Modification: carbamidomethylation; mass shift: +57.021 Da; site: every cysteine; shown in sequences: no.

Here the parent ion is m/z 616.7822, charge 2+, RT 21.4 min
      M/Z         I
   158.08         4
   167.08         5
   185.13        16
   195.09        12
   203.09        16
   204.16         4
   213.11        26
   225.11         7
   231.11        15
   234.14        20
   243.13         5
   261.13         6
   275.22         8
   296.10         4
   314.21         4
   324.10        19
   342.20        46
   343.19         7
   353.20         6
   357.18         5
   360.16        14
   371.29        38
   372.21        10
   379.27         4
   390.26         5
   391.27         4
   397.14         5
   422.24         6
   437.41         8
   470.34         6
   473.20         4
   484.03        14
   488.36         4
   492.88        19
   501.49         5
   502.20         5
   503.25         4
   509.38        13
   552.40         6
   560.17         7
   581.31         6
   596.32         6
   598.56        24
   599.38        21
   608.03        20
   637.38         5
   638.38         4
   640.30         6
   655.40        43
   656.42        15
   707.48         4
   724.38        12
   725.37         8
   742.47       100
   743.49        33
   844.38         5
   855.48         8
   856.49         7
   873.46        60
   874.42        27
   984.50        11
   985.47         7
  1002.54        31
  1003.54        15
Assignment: ETEMSGNIHSK (prob. 0.99)
PTMs: none
Molecular formula: C49H81N15O20S
Calculated mass: 1231.5503 Da
Share of listed intensity explained: 73%
Bonds covered: 8 of 10
Neutral mass: 1231.550 Da
Assignments:
  234.14 y2
  371.29 y3
  598.56 y5
  655.40 y6
  742.47 y7
  873.46 y8
  437.41 y8²⁺
  1002.54 y9
  552.40 y10²⁺
  231.11 b2
  360.16 b3
  353.20 y3-H2O
  581.31 y5-NH3
  637.38 y6-H2O
  724.38 y7-H2O
  855.48 y8-H2O
  984.50 y9-H2O
  492.88 y9-H2O²⁺
  213.11 b2-H2O
  342.20 b3-H2O
  473.20 b4-H2O
  560.17 b5-H2O
  844.38 b8-H2O
  203.09 a2
  608.03 precursor-H2O²⁺
  372.21 y3 iso1
  656.42 y6 iso1
  743.49 y7 iso1
  874.42 y8 iso1
  1003.54 y9 iso1

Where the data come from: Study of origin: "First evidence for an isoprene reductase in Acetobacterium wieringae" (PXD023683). Experimental condition: organism: enrichment culture (Acetobacterium wieringae and Comamonas sp.); material: cells; medium: H2/bicarbonate minimal medium; treatment: isoprene; time: 10 days. Protease used: trypsin. Acquisition: HCD on Orbitrap Fusion Lumos. Fragment masses are of low resolution, good to about 0.5 m/z.